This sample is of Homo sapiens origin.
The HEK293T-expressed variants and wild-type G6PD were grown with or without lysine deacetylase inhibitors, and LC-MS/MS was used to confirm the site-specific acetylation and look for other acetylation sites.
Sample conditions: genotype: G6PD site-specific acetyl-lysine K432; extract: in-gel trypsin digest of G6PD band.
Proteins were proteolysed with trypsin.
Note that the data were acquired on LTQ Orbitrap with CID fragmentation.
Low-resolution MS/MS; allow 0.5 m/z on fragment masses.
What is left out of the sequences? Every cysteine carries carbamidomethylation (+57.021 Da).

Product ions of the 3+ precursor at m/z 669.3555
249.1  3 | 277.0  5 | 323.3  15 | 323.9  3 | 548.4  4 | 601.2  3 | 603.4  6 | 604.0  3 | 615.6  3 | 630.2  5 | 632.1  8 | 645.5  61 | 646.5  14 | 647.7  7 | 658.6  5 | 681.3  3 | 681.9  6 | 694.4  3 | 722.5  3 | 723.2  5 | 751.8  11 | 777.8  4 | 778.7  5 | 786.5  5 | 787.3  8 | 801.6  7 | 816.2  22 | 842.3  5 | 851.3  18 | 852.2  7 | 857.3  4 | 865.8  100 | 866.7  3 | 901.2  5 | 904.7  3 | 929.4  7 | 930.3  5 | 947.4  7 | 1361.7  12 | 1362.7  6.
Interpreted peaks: y4 = 548.4 | y5 = 645.5 | y5 2+ = 323.3 | y7 = 801.6 | y10 2+ = 630.2 | y11 2+ = 694.4 | y12 2+ = 751.8 | y13 2+ = 816.2 | y14 2+ = 865.8 | b7 = 904.7 | b9 2+ = 603.4 | b11 = 1361.7 | b11 2+ = 681.3 | a2 = 249.1 | b14-H2O 2+ or b14-NH3 2+ = 851.3 | y5 isotope = 646.5 | b11 isotope = 1362.7
Proposed sequence: LYVENERWDGVPFILR
ID confidence: 0.99
PTMs: none | Chemical formula: C94H140N24O25 | Monoisotopic mass: 2005.0421 Da | Precursor mass error: +1.3 ppm | Explained intensity: 72% | From protein: Glucose-6-phosphate 1-dehydrogenase (G6PD, P11413) | Neutral mass: 2005.045 Da | Cleavage: one end was not made by the enzyme | Order not shown by the fragments: L1-Y2, W8-D9, G10-V11, F13-R16